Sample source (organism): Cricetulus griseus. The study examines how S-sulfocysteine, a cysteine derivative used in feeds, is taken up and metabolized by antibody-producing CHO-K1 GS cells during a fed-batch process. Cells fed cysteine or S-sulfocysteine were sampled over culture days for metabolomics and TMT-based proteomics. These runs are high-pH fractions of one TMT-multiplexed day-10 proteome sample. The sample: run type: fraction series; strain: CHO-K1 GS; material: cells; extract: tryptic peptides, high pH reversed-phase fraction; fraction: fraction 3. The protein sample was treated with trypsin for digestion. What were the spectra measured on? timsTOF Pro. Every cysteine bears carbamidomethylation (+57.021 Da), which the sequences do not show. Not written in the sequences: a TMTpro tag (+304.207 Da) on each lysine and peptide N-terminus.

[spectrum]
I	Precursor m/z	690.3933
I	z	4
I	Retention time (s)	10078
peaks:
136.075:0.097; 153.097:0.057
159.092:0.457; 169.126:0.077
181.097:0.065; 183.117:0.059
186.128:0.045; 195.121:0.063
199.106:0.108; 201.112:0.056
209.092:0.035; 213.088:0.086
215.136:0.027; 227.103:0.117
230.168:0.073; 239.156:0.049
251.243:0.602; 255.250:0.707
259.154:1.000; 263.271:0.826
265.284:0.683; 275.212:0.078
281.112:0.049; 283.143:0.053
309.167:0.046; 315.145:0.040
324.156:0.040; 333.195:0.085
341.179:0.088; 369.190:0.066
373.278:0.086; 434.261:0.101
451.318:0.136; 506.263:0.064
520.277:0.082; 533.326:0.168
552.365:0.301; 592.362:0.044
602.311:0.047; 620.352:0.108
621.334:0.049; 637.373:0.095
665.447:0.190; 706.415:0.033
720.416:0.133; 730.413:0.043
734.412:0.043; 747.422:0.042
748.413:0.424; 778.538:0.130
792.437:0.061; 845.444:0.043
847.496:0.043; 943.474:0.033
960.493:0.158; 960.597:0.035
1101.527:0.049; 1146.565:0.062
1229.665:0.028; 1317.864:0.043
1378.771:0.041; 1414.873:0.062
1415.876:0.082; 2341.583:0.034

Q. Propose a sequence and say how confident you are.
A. EVSQPDWTPPPEVTLLLTK
Probability: 99%

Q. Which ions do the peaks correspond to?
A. 159.092 (immonium W); 748.413 (b4); 552.365 (y2); 665.447 (y3); 533.326 (b2); 960.493 (b6); 451.318 (y1); 720.416 (a4); 778.538 (y4); 620.352 (b3); 434.261 (b1); 1415.876 (y10 13C); 520.277 (internal PPPEV); 1414.873 (y10); 1146.565 (b7); 592.362 (a3); 730.413 (b4-H2O); 324.156 (internal PPE); 943.474 (b6-NH3)

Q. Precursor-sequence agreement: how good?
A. Calculation gives m/z 690.3935, hence an error of -0.3 ppm.

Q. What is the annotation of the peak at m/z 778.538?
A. mz=778.538; ion=y4; description=the last 4 residues (LLTK), charge 1+